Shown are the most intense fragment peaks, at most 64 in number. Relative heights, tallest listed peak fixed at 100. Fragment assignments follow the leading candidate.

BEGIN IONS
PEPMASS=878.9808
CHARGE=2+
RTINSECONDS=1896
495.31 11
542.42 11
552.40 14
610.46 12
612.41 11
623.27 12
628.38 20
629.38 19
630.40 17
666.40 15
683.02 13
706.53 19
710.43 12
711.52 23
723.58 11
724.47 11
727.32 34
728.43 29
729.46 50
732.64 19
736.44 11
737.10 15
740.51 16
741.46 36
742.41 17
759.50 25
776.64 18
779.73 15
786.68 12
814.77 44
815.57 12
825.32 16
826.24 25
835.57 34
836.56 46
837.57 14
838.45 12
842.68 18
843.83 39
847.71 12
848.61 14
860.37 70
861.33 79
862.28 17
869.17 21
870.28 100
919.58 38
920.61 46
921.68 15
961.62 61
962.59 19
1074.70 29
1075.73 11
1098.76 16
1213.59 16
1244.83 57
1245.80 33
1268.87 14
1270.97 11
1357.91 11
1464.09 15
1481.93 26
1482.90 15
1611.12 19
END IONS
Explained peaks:
961.62  y9
1074.70  y10
1244.83  y12
1357.91  y13
736.44  y14^2
814.77  y16^2
1268.87  b13
1481.93  b15
741.46  b15^2
495.31  b5-18
552.40  b6-18
666.40  b7-17
835.57  b9-18
836.56  b9-17
542.42  a6 or y5-18
870.28  p-18^2
837.57  b9-17 isotope
962.59  y9 isotope
1075.73  y10 isotope
1245.80  y12 isotope
1482.90  b15 isotope
Best match: EGVNIGLIGRTSANVEK
Assignment confidence: 99%
Formula: C74H129N23O26 | Monoisotopic mass: 1755.9479 Da | Precursor error: -0.5 ppm | Explained intensity: 39% | Bond coverage: 8 of 16 | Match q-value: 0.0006 | Measured neutral mass: 1755.947 Da

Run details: This one is from Bacillus subtilis subsp. subtilis str. 168. Sample details: strain: 168 trp+; material: cells (intracellular proteins); extract: Lys-C digest; method: LTQ Orbitrap Elite, CID. The technique used to fragment the peptides was CID. Fragment masses are of low resolution, good to about 0.5 m/z.